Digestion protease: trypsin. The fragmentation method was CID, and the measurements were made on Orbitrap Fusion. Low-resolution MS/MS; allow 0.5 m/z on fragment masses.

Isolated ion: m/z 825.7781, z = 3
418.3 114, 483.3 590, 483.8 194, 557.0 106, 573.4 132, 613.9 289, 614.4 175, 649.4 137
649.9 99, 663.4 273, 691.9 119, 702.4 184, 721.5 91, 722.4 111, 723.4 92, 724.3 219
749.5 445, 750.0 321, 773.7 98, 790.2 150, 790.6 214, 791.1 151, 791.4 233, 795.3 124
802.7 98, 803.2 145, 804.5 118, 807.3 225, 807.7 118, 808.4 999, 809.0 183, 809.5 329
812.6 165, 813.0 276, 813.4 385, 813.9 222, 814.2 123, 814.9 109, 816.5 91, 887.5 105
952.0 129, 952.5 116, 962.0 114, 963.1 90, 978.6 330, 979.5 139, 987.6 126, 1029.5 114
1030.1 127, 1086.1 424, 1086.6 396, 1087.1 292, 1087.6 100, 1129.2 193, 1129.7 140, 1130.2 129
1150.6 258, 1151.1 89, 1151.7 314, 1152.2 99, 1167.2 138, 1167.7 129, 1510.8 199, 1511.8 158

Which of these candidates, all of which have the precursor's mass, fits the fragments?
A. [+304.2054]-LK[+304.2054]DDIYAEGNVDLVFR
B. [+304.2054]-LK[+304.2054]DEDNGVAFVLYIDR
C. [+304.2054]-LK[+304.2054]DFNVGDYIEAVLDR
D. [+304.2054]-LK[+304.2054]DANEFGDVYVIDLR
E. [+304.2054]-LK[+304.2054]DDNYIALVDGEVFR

Candidate C.

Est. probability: 99%
Labelled peaks: y5 573.4; y6 +E 702.4; y8 +YI 978.6; y10 +GD 1150.6; y13 +FNV 1510.8; y14++ +D 813.4; y15++ +K[+304.2054] 1029.5; b1 +[+304.2054]-L 418.3; b3++ +K[+304.2054]D 483.3; b4++ +F 557.0; b5++ +N 613.9; b6++ +V 663.4; b8++ +GD 749.5; b10++ +YI 887.5; b11++ +E 952.0; b12++ +A 987.6; b15++ +VLD 1151.1; y8 13C 979.5; y13 13C 1511.8